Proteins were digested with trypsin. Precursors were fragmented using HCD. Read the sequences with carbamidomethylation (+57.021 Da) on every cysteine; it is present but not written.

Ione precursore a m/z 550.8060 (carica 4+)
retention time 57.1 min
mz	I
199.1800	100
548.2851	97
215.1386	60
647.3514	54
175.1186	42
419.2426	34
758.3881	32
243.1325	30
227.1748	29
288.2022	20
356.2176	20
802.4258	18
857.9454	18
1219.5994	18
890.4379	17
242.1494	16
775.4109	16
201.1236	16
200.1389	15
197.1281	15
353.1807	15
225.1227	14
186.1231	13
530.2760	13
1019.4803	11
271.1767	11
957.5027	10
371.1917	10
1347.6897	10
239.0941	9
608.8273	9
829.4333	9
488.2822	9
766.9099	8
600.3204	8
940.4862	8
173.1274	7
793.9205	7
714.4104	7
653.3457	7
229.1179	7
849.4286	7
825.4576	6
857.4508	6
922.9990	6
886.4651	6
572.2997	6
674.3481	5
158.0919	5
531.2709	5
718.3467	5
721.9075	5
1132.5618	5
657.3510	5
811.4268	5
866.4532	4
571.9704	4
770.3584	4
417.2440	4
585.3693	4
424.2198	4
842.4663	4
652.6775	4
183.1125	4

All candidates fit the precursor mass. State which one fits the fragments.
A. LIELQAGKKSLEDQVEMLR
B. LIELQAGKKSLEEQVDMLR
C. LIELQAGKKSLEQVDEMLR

(A)
Matches (b and y ions) = 18 for A, 15 for B and 16 for C.

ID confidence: near certain
Fragment matches: y1-NH3 = 158.0919, int SL-CO = 173.1274, y1 = 175.1186, int SL-H2O = 183.1125, int GK = 186.1231, a2 = 199.1800, int SL = 201.1236, int IE-CO = 215.1386, int IE-H2O = 225.1227, b2 = 227.1748, int VE = 229.1179, int LQ = 242.1494, int IE = 243.1325, y2-NH3 = 271.1767, y2 = 288.2022, int ELQ-H2O = 353.1807, b3 = 356.2176, int ELQ = 371.1917, y3 = 419.2426, y4-H2O = 530.2760, y4 = 548.2851, y5 = 647.3514, y11^2+ = 674.3481, y6-NH3 = 758.3881, y13^2+ = 766.9099, y6 = 775.4109, y14^2+ = 802.4258, y15-H2O^2+ = 857.4508, y15-NH3^2+ = 857.9454, y15^2+ = 866.4532, y7 = 890.4379, y16^2+ = 922.9990, y8 = 1019.4803, y9 = 1132.5618, y10 = 1219.5994, y11 = 1347.6897